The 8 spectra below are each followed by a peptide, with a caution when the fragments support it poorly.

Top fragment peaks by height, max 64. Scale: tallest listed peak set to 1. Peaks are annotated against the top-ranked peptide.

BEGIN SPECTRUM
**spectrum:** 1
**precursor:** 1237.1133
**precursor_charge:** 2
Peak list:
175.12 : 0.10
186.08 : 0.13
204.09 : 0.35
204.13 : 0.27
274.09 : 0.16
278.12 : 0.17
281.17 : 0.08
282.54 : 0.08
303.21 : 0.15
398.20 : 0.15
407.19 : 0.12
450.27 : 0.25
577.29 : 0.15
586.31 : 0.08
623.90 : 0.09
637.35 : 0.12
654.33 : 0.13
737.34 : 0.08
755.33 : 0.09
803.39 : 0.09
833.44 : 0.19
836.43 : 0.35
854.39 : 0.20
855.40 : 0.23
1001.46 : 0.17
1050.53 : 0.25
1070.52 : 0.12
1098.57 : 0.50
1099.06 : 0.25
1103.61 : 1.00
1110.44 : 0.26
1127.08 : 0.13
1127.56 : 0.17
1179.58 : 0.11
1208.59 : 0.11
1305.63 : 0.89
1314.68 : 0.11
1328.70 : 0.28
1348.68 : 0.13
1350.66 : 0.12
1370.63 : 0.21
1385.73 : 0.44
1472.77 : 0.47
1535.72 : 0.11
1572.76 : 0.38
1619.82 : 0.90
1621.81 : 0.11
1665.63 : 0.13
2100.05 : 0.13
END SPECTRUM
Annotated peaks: y2+ at 204.13 | y3+ at 303.21 | y4+ at 450.27 | y11+ at 1103.61 | y13+ at 1328.70 | y14+ at 1385.73 | y15+ at 1472.77 | y16+ at 1619.82 | y22++ at 1098.57 | y23++ at 1127.08 | b3+ at 278.12 | b8+ at 755.33 | b9+ at 854.39 | b10+ at 1001.46 | b14+ at 1370.63 | PPPDAV internal at 577.29
Assignment: YGGPPPDAVFSGPQPGIGTEVFVGK
Confidence in the match: strong
Other candidates: none in contention
Protein match: Heterogeneous nuclear ribonucleoprotein R (hnrnpr, Q7SZC9)
Protein's organism: Danio rerio

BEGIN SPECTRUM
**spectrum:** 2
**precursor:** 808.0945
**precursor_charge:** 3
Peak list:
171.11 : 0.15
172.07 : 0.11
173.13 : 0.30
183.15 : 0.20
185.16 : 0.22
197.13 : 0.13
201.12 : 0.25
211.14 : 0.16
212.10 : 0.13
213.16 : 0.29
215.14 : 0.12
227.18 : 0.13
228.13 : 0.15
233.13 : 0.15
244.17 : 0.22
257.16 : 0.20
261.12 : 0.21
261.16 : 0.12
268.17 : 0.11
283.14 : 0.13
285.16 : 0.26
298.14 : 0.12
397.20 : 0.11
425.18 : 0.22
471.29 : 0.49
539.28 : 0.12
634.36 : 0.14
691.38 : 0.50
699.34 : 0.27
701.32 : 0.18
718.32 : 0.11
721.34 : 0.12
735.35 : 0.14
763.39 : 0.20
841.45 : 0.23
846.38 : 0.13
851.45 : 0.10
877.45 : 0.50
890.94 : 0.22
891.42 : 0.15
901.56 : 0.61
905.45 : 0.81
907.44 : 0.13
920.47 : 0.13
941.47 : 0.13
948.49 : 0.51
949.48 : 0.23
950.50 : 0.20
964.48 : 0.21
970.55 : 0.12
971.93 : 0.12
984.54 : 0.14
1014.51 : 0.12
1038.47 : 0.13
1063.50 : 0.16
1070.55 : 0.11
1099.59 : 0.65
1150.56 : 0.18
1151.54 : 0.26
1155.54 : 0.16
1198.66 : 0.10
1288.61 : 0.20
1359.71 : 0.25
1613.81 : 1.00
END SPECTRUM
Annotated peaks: y4+ at 471.29 | y5+ at 634.36 | y6+ at 691.38 | y8+ at 948.49 | b9+ at 970.55 | b10+ at 1099.59 | b12+ at 1359.71 | a3+ at 244.17 | AEP internal at 298.14
Assignment: ASINMLRIAEPYIAWGYPNLK isolated at M+2
Confidence in the match: strong
Other candidates: none in contention
Protein match: Large ribosomal subunit protein uL30 (rpl7, Q6Q417)
Protein's organism: Danio rerio

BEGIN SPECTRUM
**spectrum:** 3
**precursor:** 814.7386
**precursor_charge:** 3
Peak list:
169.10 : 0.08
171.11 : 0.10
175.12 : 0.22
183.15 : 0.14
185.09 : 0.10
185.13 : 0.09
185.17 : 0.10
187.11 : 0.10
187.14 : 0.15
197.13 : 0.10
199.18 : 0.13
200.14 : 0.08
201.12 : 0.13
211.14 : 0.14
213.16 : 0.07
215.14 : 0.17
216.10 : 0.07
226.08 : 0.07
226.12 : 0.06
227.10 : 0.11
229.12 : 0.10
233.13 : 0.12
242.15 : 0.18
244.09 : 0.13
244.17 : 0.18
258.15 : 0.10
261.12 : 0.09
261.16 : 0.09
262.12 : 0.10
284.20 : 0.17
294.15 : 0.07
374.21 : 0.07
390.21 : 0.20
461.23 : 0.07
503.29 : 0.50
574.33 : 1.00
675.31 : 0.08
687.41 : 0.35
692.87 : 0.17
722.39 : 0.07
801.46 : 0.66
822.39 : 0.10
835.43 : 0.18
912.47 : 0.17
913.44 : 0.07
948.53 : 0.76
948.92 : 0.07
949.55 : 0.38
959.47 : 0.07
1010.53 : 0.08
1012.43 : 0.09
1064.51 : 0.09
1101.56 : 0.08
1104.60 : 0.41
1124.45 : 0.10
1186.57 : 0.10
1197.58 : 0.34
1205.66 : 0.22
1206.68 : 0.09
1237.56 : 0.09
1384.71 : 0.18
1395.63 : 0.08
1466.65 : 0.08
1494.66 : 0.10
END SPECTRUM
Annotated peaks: y1+ at 175.12 | y3+ at 390.21 | y4+ at 503.29 | y5+ at 574.33 | y6+ at 687.41 | y7+ at 801.46 | y8+ at 948.53 | y10+ at 1104.60 | y11+ at 1205.66 | b12+ at 1124.45 | b13+ at 1237.56 | b15+ at 1395.63 | b16+ at 1494.66 | AL internal at 185.13 | LT-CO internal at 187.14 | LT-H2O internal at 197.13 | LT internal at 215.14 | QS internal at 216.10 | IQ internal at 242.15 | QD internal at 244.09 | TGV internal at 258.15 | FN internal at 262.12
Assignment: GGN[Deamidated]GGQDESHALLTGVFNIAIQSR
Confidence in the match: moderate
Other candidates: none in contention

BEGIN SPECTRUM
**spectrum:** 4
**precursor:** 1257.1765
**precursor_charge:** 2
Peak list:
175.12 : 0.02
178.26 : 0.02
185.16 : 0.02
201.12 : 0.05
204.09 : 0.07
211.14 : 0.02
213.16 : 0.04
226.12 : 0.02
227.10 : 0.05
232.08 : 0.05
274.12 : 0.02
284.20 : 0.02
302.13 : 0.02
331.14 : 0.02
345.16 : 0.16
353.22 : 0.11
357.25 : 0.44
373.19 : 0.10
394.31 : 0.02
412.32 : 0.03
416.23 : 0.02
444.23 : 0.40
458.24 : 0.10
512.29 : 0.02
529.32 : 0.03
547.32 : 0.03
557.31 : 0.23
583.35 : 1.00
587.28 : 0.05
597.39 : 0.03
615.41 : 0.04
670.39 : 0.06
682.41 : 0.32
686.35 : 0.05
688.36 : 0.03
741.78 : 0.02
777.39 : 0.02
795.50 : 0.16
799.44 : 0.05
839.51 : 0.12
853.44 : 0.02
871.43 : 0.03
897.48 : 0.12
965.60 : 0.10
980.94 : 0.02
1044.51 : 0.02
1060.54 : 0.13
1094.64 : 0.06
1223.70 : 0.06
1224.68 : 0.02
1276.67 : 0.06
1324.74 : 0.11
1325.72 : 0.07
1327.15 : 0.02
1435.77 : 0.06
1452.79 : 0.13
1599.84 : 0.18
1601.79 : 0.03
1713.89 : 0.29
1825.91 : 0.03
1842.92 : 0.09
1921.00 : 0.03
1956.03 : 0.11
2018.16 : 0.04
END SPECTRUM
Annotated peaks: y3+ at 357.25 | y5+ at 583.35 | y6+ at 682.41 | y7+ at 795.50 | y9+ at 965.60 | y10+ at 1094.64 | y11+ at 1223.70 | y12+ at 1324.74 | y13+ at 1452.79 | y14+ at 1599.84 | y15+ at 1713.89 | y16+ at 1842.92 | y17+ at 1956.03 | b2+ at 213.16 | b3+ at 373.19 | b4+ at 444.23 | b5+ at 557.31 | b6+ at 670.39 | b7+ at 799.44 | b9+ at 1060.54 | y13-NH3+ at 1435.77 | y16-NH3+ at 1825.91 | a2+ at 185.16 | a4+ at 416.23 | a5+ at 529.32 | PL internal at 211.14 | PE internal at 227.10 | C[Carbamidomethyl]A internal at 232.08 | IC[Carbamidomethyl] internal at 274.12 | GII internal at 284.20 | IC[Carbamidomethyl]A internal at 345.16 | IC[Carbamidomethyl]AI internal at 458.24
Assignment: VIC[Carbamidomethyl]AILENFQTEEGIIVPEPLK isolated at M+1
Confidence in the match: very strong
Other candidates: none in contention
Protein match: Serine--tRNA ligase, cytoplasmic (sars1, Q6DRC0)
Protein's organism: Danio rerio

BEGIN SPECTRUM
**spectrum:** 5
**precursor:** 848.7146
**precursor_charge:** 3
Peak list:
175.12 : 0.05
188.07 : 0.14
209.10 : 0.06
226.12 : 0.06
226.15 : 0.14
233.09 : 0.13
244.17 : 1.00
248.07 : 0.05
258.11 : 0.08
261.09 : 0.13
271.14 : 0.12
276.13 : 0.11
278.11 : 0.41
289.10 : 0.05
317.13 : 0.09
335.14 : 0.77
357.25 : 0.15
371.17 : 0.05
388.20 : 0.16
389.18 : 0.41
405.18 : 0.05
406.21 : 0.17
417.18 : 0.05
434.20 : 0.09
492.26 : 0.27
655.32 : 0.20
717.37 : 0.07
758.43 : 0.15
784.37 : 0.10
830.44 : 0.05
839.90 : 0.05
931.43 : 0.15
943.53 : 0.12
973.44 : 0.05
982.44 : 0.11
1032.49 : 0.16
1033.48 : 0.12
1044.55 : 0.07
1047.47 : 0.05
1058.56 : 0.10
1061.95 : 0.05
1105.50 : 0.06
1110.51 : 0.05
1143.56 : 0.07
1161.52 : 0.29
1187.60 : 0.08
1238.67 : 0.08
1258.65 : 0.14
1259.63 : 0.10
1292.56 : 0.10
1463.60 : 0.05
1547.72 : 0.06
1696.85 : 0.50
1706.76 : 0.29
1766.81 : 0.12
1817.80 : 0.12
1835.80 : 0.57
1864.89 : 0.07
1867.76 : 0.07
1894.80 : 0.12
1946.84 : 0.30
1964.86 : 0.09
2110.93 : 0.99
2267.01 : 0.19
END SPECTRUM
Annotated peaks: y2+ at 244.17 | y3+ at 357.25 | y7+ at 758.43 | y8+ at 943.53 | y9+ at 1058.56 | y10+ at 1187.60 | y11+ at 1258.65 | y14+ at 1706.76 | y15+ at 1835.80 | y16++ at 982.44 | y17+ at 2110.93 | y18++ at 1105.50 | y19+ at 2267.01 | b2+ at 278.11 | b3+ at 335.14 | b4+ at 434.20 | y2-H2O+ at 226.15 | y15-H2O+ at 1817.80 | y16-NH3+ at 1946.84 | y16-H2O++ at 973.44 | y17-NH3++ at 1047.47 | b2-NH3+ at 261.09 | b3-H2O+ at 317.13 | b4-NH3+ at 417.18 | a4+ at 406.21 | QE internal at 258.11 | NGV internal at 271.14 | FQ internal at 276.13 | C[Carbamidomethyl]Q internal at 289.10 | FQE internal at 405.18
Assignment: YNGVFQEC[Carbamidomethyl]C[Carbamidomethyl]QAEDK[Carbamidomethyl]GAC[Carbamidomethyl]LLPK
Confidence in the match: moderate
Other candidates: none in contention

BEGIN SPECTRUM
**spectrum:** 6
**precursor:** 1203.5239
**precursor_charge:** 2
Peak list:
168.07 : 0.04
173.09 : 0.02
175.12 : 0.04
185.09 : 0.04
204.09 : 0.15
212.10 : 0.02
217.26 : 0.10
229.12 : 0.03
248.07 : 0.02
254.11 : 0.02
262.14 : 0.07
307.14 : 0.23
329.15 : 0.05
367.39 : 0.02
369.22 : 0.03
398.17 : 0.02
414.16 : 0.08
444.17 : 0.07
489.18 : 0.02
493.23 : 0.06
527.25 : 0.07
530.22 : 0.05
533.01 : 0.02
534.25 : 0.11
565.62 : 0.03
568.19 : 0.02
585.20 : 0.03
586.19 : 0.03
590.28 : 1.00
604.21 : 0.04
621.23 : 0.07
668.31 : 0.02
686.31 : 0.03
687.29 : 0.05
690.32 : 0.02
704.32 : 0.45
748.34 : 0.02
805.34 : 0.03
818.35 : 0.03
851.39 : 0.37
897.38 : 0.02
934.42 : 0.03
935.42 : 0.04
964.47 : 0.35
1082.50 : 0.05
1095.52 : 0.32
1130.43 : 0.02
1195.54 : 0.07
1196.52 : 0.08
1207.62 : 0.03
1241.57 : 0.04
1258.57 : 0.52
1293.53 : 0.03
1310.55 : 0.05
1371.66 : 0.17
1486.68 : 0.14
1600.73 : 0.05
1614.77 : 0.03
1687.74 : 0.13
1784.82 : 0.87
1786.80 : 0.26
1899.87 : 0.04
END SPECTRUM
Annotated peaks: y2+ at 307.14 | y3+ at 493.23 | y4+ at 590.28 | y5+ at 704.32 | y6+ at 851.39 | y7+ at 964.47 | y8+ at 1095.52 | y9+ at 1258.57 | y10+ at 1371.66 | y11+ at 1486.68 | y12+ at 1600.73 | y13+ at 1687.74 | y14+ at 1784.82 | b2+ at 173.09 | b6+ at 621.23 | y5-NH3+ at 687.29 | b4-H2O+ at 329.15 | b5-H2O+ at 489.18 | b6-NH3+ at 604.21 | PS internal at 185.09 | DI internal at 229.12 | SC[Carbamidomethyl] internal at 248.07 | PSND internal at 414.16 | PWC[Carbamidomethyl] internal at 444.17 | PSNDI internal at 527.25
Assignment: ATSSC[Carbamidomethyl]NPSNDIYMLFNPWC[Carbamidomethyl]K isolated at M+1
Confidence in the match: very strong
Other candidates: none in contention
Protein match: Protein-glutamine gamma-glutamyltransferase K (tgm1l3, A0AC58IMK2)
Protein's organism: Danio rerio

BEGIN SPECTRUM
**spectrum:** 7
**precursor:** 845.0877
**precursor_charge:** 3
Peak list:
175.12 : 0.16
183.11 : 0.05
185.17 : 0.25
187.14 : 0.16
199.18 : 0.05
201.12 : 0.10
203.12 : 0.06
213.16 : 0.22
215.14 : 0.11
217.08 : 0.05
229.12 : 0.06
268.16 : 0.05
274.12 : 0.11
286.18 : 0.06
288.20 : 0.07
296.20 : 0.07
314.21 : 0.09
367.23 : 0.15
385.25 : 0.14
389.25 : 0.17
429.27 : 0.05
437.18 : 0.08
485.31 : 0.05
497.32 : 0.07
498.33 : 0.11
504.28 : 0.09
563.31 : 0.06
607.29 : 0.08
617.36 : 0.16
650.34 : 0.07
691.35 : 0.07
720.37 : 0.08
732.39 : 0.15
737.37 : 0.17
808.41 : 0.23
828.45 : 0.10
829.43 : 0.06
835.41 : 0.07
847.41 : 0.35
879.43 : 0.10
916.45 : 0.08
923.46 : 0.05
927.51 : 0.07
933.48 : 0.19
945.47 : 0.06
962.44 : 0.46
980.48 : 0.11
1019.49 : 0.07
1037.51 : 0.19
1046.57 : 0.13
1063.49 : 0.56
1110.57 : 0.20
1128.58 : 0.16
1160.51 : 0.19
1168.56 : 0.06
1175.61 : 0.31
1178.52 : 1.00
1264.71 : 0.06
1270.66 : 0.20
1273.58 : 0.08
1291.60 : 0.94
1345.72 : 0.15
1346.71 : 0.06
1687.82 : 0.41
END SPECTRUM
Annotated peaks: y1+ at 175.12 | y2+ at 288.20 | y3+ at 389.25 | y4+ at 504.28 | y5+ at 617.36 | y6+ at 732.39 | y7+ at 847.41 | y8+ at 962.44 | y9+ at 1063.49 | y10+ at 1178.52 | y11+ at 1291.60 | b2+ at 213.16 | b3+ at 314.21 | b4+ at 385.25 | b5+ at 498.33 | b8+ at 828.45 | b9+ at 927.51 | y10-H2O+ at 1160.51 | y11-H2O+ at 1273.58 | y13-H2O++ at 737.37 | y15-H2O+ at 1687.82 | b3-H2O+ at 296.20 | b4-H2O+ at 367.23 | a2+ at 185.17 | SI-H2O internal at 183.11 | IT-CO internal at 187.14 | SI internal at 201.12 | IT internal at 215.14 | DT internal at 217.08 | ID internal at 229.12 | ITA-H2O internal at 268.16 | ITA internal at 286.18
Assignment: VITAITNDVN[Deamidated]SIIDTDDDLDTLR
Confidence in the match: weak
Other candidates: VITAITNDVNSIIDTDDDLDTLR isolated at M+1 (weak); VITAITN[Deamidated]DVNSIIDTDDDLDTLR (very weak)
The extra dalton could be deamidation or an isotope peak.
Protein match: Transforming growth factor-beta-induced protein ig-h3 (tgfbi, Q7T1R2)
Protein's organism: Danio rerio

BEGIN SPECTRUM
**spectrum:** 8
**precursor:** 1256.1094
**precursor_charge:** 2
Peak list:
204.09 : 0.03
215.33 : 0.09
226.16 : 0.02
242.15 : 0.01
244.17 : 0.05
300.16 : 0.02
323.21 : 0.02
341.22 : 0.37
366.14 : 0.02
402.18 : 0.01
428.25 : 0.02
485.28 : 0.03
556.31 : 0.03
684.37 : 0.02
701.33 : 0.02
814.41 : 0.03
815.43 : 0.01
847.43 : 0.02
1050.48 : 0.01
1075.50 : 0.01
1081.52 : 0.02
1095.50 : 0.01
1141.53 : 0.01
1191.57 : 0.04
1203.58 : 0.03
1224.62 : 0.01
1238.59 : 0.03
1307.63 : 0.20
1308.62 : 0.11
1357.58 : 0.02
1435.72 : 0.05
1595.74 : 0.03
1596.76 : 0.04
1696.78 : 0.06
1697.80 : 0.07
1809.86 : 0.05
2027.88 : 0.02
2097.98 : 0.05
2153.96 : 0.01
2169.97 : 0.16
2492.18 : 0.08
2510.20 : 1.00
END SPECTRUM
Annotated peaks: y2+ at 244.17 | y3+ at 341.22 | y4+ at 428.25 | y5+ at 485.28 | y6+ at 556.31 | y8+ at 684.37 | y9+ at 847.43 | y11+ at 1081.52 | y13+ at 1307.63 | y14+ at 1435.72 | y15+ at 1595.74 | y16+ at 1696.78 | y17+ at 1809.86 | y19+ at 2097.98 | b3+ at 300.16 | b6+ at 701.33 | b7+ at 814.41 | b9+ at 1075.50 | b10+ at 1203.58 | b20+ at 2169.97 | y2-H2O+ at 226.16 | y3-H2O+ at 323.21 | precursor+ at 2510.20 | QL internal at 242.15 | IC[Carbamidomethyl]Q internal at 402.18
Assignment: IGEIC[Carbamidomethyl]QLTC[Carbamidomethyl]KPEYAYGAAGSPPK isolated at M+1
Confidence in the match: very strong
Other candidates: none in contention
Protein match: peptidylprolyl isomerase (fkbp4, F8W2D1)
Protein's organism: Danio rerio

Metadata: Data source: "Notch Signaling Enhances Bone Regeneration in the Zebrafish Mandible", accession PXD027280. Sample from Danio rerio. Proteolytic enzyme: trypsin. Instrument of acquisition: Q Exactive HF. Multiply charged fragments may be listed at their singly charged m/z, since the data were charge-deconvoluted.